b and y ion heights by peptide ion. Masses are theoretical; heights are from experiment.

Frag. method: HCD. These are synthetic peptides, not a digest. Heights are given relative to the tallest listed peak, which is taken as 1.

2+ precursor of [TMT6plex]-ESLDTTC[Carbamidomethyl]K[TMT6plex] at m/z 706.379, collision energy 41
(359.213 0.410) = b1
(376.276 0.390) = y1
(446.245 0.280) = b2
(536.306 0.220) = y2
(559.329 0.140) = b3
(637.354 0.150) = y3
(674.356 1.000) = b4
(738.402 0.400) = y4
(775.404 0.250) = b5
(853.429 0.140) = y5
(966.513 0.090) = y6
(1053.545 0.300) = y7

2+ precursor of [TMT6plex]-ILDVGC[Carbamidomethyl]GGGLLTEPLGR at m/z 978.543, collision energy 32
(175.119 0.110) = y1
(232.140 0.060) = y2
(343.254 0.540) = b1
(442.277 0.630) = y4
(456.338 0.270) = b2
(571.365 1.000) = b3
(670.434 0.240) = b4
(672.367 0.080) = y6
(727.455 0.090) = b5
(785.452 0.060) = y7
(887.486 0.070) = b6
(898.536 0.020) = y8
(944.507 0.040) = b7
(955.557 0.030) = y9
(1001.529 0.030) = b8
(1012.579 0.040) = y10
(1058.550 0.060) = b9
(1069.600 0.080) = y11
(1171.634 0.080) = b10
(1229.631 0.050) = y12
(1284.718 0.050) = b11
(1286.652 0.210) = y13
(1385.721 0.300) = y14
(1500.748 0.110) = y15
(1514.809 0.110) = b13
(1613.832 0.140) = y16
(1781.967 0.020) = b16

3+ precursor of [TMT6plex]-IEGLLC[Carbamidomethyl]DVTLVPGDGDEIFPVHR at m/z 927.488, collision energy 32
(175.119 0.060) = y1
(312.178 0.040) = y2
(343.254 0.040) = b1
(472.297 0.040) = b2
(508.299 0.180) = y4
(529.318 0.020) = b3
(621.299 0.010) = y11^2+
(642.402 0.270) = b4
(655.367 0.130) = y5
(669.826 0.510) = y12^2+
(719.360 0.050) = y13^2+
(755.486 0.470) = b5
(768.452 0.060) = y6
(897.494 0.120) = y7
(915.517 0.200) = b6
(1012.521 0.020) = y8
(1030.544 0.340) = b7
(1069.542 0.130) = y9
(1129.612 0.110) = b8
(1184.569 0.030) = y10
(1230.660 0.140) = b9
(1241.591 0.070) = y11
(1338.644 1.000) = y12
(1343.744 0.090) = b10
(1437.712 0.070) = y13
(1442.813 0.110) = b11
(1550.796 0.020) = y14
(1651.844 0.010) = y15

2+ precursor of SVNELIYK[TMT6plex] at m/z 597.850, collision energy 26
(187.108 0.060) = b2
(301.151 0.060) = b3
(376.276 0.360) = y1
(430.193 0.220) = b4
(539.339 1.000) = y2
(543.277 0.180) = b5
(652.423 0.670) = y3
(656.361 0.060) = b6
(765.507 0.250) = y4
(894.550 0.060) = y5
(1008.593 0.050) = y6

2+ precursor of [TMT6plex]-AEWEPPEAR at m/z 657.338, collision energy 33
(175.119 0.170) = y1
(246.156 0.520) = y2
(301.207 0.110) = b1
(430.250 0.240) = b2
(472.251 0.020) = y4
(569.304 0.880) = y5
(616.329 0.190) = b3
(698.347 0.040) = y6
(745.372 1.000) = b4
(842.425 0.050) = b5
(884.426 0.140) = y7
(1013.469 0.090) = y8
(1068.520 0.210) = b7
(1139.557 0.060) = b8

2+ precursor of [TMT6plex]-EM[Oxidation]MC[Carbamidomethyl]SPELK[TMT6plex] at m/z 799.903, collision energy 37
(359.213 0.740) = b1
(376.276 0.770) = y1
(489.360 0.570) = y2
(506.248 0.140) = b2
(547.283 0.020) = y7^2+
(618.402 0.070) = y3
(637.289 0.060) = b3
(715.455 1.000) = y4
(797.319 0.090) = b4
(802.487 0.440) = y5
(884.351 0.090) = b5
(962.518 0.250) = y6
(1093.558 0.180) = y7
(1110.447 0.060) = b7
(1223.531 0.030) = b8
(1240.594 0.020) = y8

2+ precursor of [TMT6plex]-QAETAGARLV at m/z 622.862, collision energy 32
(118.086 0.010) = y1
(231.170 0.160) = y2
(358.229 0.480) = b1
(387.271 0.030) = y3
(429.266 0.140) = b2
(458.309 0.020) = y4
(507.780 1.000) = b8^2+
(515.330 0.070) = y5
(558.308 0.310) = b3
(564.322 0.260) = b9^2+
(586.367 0.090) = y6
(659.356 0.150) = b4
(687.415 0.270) = y7
(730.393 0.190) = b5
(787.415 0.130) = b6
(816.457 0.110) = y8
(858.452 0.100) = b7
(887.495 0.270) = y9

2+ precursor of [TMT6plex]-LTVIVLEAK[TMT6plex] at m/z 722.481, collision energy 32
(343.254 0.910) = b1
(376.276 0.400) = y1
(444.302 0.580) = b2
(447.313 0.830) = y2
(543.370 0.840) = b3
(576.355 0.630) = y3
(656.454 1.000) = b4
(689.440 0.820) = y4
(755.523 0.860) = b5
(788.508 0.950) = y5
(868.607 0.450) = b6
(901.592 0.750) = y6
(997.649 0.550) = b7
(1000.660 0.390) = y7
(1068.687 0.230) = b8
(1101.708 0.840) = y8

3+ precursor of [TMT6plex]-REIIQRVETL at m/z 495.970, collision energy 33
(132.102 1.000) = y1
(233.150 1.000) = y2
(258.161 1.000) = b2^2+

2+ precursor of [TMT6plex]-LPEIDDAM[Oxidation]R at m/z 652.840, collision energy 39
(175.119 0.320) = y1
(343.254 1.000) = b1
(393.191 0.120) = y3
(440.307 0.020) = b2
(481.716 0.010) = y8^2+
(508.218 0.070) = y4
(569.350 0.240) = b3
(623.245 0.020) = y5
(682.434 0.070) = b4
(736.329 0.020) = y6
(797.461 0.160) = b5
(912.488 0.270) = b6
(962.425 0.080) = y8
(983.525 0.070) = b7
(1130.560 0.010) = b8

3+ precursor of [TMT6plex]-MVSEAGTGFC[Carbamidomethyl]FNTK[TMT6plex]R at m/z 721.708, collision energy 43
(175.119 0.710) = y1
(266.692 0.020) = y2^2+
(361.211 1.000) = b1
(447.772 0.040) = y5^2+
(460.279 0.440) = b2
(527.787 0.030) = y6^2+
(532.377 0.040) = y2
(547.311 0.270) = b3
(629.832 0.020) = y8^2+
(633.424 0.030) = y3
(676.354 0.470) = b4
(680.356 0.020) = y9^2+
(744.385 0.040) = y11^2+
(747.391 0.160) = b5
(804.412 0.160) = b6
(852.422 0.030) = y13^2+
(894.536 0.050) = y5
(905.460 0.050) = b7
(962.481 0.120) = b8
(995.002 0.020) = b14^2+
(1054.567 0.040) = y6
(1109.550 0.040) = b9
(1201.635 0.020) = y7
(1258.656 0.040) = y8
(1269.581 0.020) = b10
(1359.704 0.020) = y9
(1416.726 0.050) = y10
(1487.763 0.030) = y11

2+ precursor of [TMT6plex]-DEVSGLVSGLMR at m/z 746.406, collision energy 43
(175.119 0.890) = y1
(306.159 0.130) = y2
(345.197 0.710) = b1
(419.243 0.060) = y3
(474.240 0.790) = b2
(476.265 0.150) = y4
(563.297 0.150) = y5
(573.308 0.300) = b3
(574.311 0.040) = y11^2+
(660.340 0.200) = b4
(662.365 0.090) = y6
(717.362 1.000) = b5
(775.449 0.060) = y7
(830.446 0.800) = b6
(832.471 0.180) = y8
(919.503 0.310) = y9
(929.514 0.190) = b7
(1016.546 0.090) = b8
(1018.571 0.230) = y10
(1073.568 0.190) = b9
(1147.614 0.380) = y11
(1186.652 0.040) = b10

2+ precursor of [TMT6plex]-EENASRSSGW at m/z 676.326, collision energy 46
(205.097 0.420) = y1
(262.119 0.300) = y2
(340.162 0.020) = y6^2+
(359.213 0.470) = b1
(432.702 0.020) = y8^2+
(436.183 0.020) = y4
(458.738 0.110) = b6^2+
(488.255 0.640) = b2
(592.284 0.070) = y5
(602.298 1.000) = b3
(673.335 0.600) = b4
(679.316 0.120) = y6
(750.353 0.100) = y7
(760.367 0.340) = b5
(864.396 0.200) = y8
(993.438 0.220) = y9

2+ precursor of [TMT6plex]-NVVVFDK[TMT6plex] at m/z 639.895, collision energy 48
(344.213 1.000) = b1
(376.276 0.460) = y1
(443.282 0.670) = b2
(491.303 0.090) = y2
(542.350 0.390) = b3
(638.371 0.120) = y3
(641.418 0.090) = b4
(737.440 0.070) = y4
(788.487 0.010) = b5
(836.508 0.030) = y5
(903.514 0.010) = b6